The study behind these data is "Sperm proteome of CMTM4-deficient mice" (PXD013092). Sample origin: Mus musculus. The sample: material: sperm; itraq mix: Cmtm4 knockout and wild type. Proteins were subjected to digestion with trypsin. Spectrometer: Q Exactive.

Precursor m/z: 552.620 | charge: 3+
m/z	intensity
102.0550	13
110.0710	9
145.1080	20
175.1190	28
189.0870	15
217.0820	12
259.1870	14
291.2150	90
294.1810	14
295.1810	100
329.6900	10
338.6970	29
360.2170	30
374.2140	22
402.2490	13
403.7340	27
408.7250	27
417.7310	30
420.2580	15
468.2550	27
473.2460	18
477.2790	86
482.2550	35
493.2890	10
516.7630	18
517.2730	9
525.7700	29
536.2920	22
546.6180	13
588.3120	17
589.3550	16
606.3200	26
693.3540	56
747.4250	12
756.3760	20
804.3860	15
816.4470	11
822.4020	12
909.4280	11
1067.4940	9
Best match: (+144.10)-GK(+144.10)DSASESEGEK(+144.10) - 99%
Formula: C59[13C]9H114N17[15N]3O27; Calculated monoisotopic mass: 1654.8375 Da; Matched intensity: 79%; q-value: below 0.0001; Protein match: Cylicin-2 (Cylc2, A0A571BEE2); Position in protein: 192-203; Species: Mus musculus; Observed mass: 1654.838 Da; Order not fixed by the main ion series: G1-D3
What each peak is: 295.1810 is b3^2, 291.2150 is y1, 477.2790 is y3, 693.3540 is y5, 482.2550 is b7^2, 417.7310 is b6^2, 338.6970 is b4^2, 525.7700 is b8^2, 408.7250 is b6-H2O^2, 606.3200 is y4, 374.2140 is b5^2, 145.1080 is tag ion, 516.7630 is b8-H2O^2, 473.2460 is b7-H2O^2, 588.3120 is y4-H2O, 589.3550 is b3, 189.0870 is int SE-CO, 420.2580 is y2, 804.3860 is y6-H2O, 546.6180 is parent-H2O^3, 402.2490 is y2-H2O, 102.0550 is immonium E, 822.4020 is y6, 747.4250 is b5, 217.0820 is int SE, 816.4470 is b6-H2O, 909.4280 is y7, 329.6900 is b4-H2O^2, 1067.4940 is y9